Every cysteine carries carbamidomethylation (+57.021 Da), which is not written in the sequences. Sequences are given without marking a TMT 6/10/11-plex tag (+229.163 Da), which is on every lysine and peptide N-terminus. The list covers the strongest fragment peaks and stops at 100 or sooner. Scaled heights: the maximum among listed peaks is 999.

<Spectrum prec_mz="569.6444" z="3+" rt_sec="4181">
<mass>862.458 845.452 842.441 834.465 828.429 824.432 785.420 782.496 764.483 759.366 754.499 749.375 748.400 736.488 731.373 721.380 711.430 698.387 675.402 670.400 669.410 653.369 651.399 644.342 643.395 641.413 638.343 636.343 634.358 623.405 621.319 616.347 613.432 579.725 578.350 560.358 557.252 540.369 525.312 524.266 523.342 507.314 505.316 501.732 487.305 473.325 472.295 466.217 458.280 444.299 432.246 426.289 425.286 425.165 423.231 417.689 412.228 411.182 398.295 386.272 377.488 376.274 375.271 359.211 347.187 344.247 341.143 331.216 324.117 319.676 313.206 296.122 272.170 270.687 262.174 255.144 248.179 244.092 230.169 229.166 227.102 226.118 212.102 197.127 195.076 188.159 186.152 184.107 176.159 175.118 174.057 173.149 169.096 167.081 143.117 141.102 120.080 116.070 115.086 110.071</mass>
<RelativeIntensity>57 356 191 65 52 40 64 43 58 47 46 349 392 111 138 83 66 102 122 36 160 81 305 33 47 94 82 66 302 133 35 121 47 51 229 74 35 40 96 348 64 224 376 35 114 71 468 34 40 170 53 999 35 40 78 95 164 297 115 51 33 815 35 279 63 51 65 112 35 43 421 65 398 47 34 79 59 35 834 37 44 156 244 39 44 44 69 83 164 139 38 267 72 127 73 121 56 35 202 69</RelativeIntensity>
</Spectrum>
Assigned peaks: 376.274 y1 +K; 505.316 y2 +E; 634.358 y3 +E; 748.400 y4 +N; 845.452 y5 +P; 423.231 y5^2; 411.182 b1 +T(+79.97); 524.266 b2 +L; 621.319 b3 +P; 749.375 b4 +Q; 862.458 b5 +L; 487.305 y2-H2O; 616.347 y3-H2O; 828.429 y5-NH3; 426.289 b2-H3PO4; 523.342 b3-H3PO4; 651.399 b4-H3PO4; 764.483 b5-H3PO4; 721.380 a4; 834.465 a5; 341.143 internal-PNE; 230.169 tag ion
Best hit: T(+79.97)LPQLPNEEK
Estimated confidence: very high, 99%
PTMs: phosphorylation on T1 | Calculated monoisotopic mass: 1705.9057 Da | Precursor mass error: +3.3 ppm | Bonds covered: 9 of 9 | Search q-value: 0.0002 | From protein: Centrosomal protein of 170 kDa (CEP170, Q5SW79) | Stretches of unproven order: none

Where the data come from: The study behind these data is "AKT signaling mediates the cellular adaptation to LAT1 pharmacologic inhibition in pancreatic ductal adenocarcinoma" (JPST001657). The sample was obtained from Homo sapiens. The protein sample was treated with trypsin for digestion. For these measurements the instrument was Q Exactive.